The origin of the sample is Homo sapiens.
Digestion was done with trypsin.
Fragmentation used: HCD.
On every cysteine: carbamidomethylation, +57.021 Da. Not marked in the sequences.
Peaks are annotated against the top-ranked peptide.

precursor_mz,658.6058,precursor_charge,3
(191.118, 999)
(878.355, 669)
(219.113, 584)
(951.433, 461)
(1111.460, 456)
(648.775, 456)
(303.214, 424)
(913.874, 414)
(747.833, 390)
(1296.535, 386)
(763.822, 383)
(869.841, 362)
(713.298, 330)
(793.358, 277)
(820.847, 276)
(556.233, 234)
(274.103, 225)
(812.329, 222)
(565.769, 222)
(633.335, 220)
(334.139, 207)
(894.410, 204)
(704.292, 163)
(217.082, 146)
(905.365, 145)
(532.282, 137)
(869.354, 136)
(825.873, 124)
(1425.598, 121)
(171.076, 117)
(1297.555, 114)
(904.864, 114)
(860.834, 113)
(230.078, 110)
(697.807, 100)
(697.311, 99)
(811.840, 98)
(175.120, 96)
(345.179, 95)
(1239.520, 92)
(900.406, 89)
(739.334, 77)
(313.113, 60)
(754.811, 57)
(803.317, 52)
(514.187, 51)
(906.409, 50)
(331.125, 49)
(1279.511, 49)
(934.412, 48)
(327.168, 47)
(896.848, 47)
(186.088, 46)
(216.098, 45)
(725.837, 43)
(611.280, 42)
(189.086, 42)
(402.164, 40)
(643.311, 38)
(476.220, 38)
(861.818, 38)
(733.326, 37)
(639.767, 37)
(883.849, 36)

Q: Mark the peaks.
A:
191.118 → a2
878.355 → y15^2+
219.113 → b2
951.433 → y8
1111.460 → y9
648.775 → y11^2+
303.214 → y2
913.874 → y16^2+
1296.535 → y11
763.822 → y13^2+
869.841 → y15-NH3^2+
713.298 → y12^2+
793.358 → y6
820.847 → y14^2+
556.233 → y9^2+
812.329 → y14-NH3^2+
633.335 → y5
334.139 → b3
894.410 → y7
704.292 → y12-H2O^2+
905.365 → y16-H2O^2+ 13C
532.282 → y4
869.354 → y15-H2O^2+
1425.598 → y12
904.864 → y16-H2O^2+
230.078 → internal-N(deam)N
811.840 → y14-H2O^2+
1239.520 → y10
313.113 → internal-N(deam)NT-H2O
754.811 → y13-H2O^2+
331.125 → internal-N(deam)NT
1279.511 → y11-NH3
934.412 → y8-NH3
186.088 → internal-GQ
216.098 → internal-NT
402.164 → internal-AN(deam)NT
476.220 → y8^2+
639.767 → y11-H2O^2+

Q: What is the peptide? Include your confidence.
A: FAN(deam)NTEGQCGTCTNDRK (98%)